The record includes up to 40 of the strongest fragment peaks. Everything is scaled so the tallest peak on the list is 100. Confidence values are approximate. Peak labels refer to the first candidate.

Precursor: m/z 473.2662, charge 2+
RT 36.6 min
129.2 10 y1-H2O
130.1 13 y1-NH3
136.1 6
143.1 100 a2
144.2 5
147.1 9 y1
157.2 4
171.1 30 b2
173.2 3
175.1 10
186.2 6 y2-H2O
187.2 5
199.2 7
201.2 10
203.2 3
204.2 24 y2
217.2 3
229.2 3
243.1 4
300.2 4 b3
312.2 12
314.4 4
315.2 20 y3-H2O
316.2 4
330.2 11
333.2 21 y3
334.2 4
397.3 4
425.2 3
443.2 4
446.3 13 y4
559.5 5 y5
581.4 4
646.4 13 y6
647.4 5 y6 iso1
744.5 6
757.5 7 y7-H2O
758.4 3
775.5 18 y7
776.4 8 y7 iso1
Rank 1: AVESLIEGK, probability 0.75 / AVESLLEGK, probability 0.20
The sequence fits with Ile and with Leu.
Precursor neutral mass: 944.518 Da

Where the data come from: Sample species: Flavobacterium sp. 316. Proteolysis was carried out with trypsin. Instrument | Orbitrap Fusion ETD. Fragment m/z values are accurate only to about 0.5.